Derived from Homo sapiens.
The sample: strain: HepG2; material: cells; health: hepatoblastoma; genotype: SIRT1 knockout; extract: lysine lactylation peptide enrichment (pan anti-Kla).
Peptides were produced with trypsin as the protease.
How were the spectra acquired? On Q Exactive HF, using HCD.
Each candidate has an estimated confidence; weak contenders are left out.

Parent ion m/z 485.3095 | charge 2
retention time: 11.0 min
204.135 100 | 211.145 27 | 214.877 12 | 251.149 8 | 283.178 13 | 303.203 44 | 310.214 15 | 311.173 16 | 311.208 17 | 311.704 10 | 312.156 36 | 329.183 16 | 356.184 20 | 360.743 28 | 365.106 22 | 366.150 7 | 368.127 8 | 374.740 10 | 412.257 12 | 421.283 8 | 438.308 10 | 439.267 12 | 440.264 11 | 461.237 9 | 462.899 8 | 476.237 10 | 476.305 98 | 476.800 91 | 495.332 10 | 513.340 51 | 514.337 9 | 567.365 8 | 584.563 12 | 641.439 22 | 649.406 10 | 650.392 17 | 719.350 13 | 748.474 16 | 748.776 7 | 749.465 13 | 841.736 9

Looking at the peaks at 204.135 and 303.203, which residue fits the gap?
Difference 99.068, in line with valine (V) (residue mass 99.068).

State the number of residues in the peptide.
Length: 8 residues.

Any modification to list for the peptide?
Yes, the peptide bears lactylation on K2.

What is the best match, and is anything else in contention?
QK(+72.02)KPLVGK
Confidence: 0.90
Alternative assignments: none

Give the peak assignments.
204.135 is y2, 211.145 is int PL, 303.203 is y3, 310.214 is int PLV, 311.173 is b2-H2O, 312.156 is b2-NH3, 329.183 is b2, 374.740 is b6-H2O 2+, 412.257 is b7 2+, 421.283 is y7 2+, 438.308 is int KPLV, 439.267 is b3-H2O, 476.305 is precursor-H2O 2+, 476.800 is precursor-NH3 2+, 513.340 is y5, 641.439 is y6, 649.406 is b5-H2O, 650.392 is b5-NH3, 748.474 is b6-H2O, 749.465 is b6-NH3

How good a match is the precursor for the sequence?
The mass error is +2.7 ppm, as the calculated m/z is 485.3082.

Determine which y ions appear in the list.
y2, y3, y5, y6 and y7.

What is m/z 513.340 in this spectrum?
The annotation at m/z 513.340 is y5, which stands for the last 5 residues (PLVGK), charge 1+.